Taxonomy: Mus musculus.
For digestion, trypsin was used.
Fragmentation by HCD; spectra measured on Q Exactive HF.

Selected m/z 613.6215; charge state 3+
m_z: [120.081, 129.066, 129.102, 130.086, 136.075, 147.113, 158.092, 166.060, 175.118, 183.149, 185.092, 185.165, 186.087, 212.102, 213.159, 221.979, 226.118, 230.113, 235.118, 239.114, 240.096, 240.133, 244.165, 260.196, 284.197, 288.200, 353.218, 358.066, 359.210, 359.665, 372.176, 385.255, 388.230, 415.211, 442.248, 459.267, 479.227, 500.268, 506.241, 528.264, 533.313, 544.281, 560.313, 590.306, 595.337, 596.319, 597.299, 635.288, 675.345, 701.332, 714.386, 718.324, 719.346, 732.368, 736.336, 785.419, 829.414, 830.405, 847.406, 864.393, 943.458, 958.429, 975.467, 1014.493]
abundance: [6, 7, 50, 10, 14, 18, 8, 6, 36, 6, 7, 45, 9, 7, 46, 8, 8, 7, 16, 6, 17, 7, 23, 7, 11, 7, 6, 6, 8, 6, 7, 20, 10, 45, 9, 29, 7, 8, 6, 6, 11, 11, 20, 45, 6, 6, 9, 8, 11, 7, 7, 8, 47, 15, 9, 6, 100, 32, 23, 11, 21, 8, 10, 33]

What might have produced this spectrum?
KVMM[Oxidation]ETQQQEMANVR
Probability: 0.85
Lower-ranked matches: KVM[Oxidation]METQQQEMANVR (prob. 0.10)

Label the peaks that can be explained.
719.346: y6, 590.306: y5, 175.118: y1, 459.267: y4, 847.406: y7, 864.393: b7, 388.230: y3, 975.467: y8, 736.336: b6, 186.087: internal AN, 442.248: b4-CH4SO, 635.288: b5, 359.210: b3, 718.324: b6-H2O, 158.092: y1-NH3, 230.113: internal TQ, 701.332: y6-H2O, 212.102: internal TQ-H2O, 479.227: y8-H2O²⁺, 506.241: b4, 359.665: b6-H2O²⁺